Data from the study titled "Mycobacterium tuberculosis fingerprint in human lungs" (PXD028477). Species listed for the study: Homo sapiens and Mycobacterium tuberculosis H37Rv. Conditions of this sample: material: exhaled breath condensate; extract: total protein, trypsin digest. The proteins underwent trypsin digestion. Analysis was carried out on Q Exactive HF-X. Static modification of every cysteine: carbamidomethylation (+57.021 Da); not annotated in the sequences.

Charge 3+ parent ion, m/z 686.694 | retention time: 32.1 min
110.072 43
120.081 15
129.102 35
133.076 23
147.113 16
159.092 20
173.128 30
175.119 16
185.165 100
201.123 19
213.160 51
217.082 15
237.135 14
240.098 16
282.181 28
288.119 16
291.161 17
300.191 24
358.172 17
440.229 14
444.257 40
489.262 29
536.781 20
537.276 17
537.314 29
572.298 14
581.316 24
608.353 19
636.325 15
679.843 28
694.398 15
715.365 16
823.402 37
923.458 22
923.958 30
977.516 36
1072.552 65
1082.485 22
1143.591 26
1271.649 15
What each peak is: 185.165 -> a(2), 1072.552 -> y(10), 213.160 -> b(2), 110.072 -> imm(H), 823.402 -> y(17) 2+, 923.958 -> y(19) 2+ 13C, 173.128 -> int(IS-CO), 537.314 -> y(5), 679.843 -> y(14) 2+, 282.181 -> b(3)-H2O, 1143.591 -> y(11), 300.191 -> b(3), 923.458 -> y(19) 2+, 536.781 -> y(10) 2+, 201.123 -> int(IS), 608.353 -> y(6), 715.365 -> y(15) 2+, 175.119 -> y(1), 288.119 -> int(SEA), 636.325 -> y(13) 2+, 217.082 -> int(SE), 1271.649 -> y(13), 572.298 -> y(11) 2+
Match: VISISEASGAAPTHEAPAPPR
How sure: 99%
Could also be: none close
Formula: C89H144N26O30; Calculated monoisotopic mass: 2057.0542 Da; Intensity explained: 65%; Bond coverage: 11 of 20; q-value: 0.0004; Organism: Mycobacterium tuberculosis; Precursor neutral mass: 2057.060 Da; Residues the ladder does not order: V1-I2, S5-E6, G9-A10, P12-E15, P17-P20
Probable co-eluting peptide: WTNEHTAELPADLHAPTR [z=3] - 444.257 -> y(4), 581.316 -> y(5), 694.398 -> y(6), 977.516 -> y(9), 1082.485 -> b(9)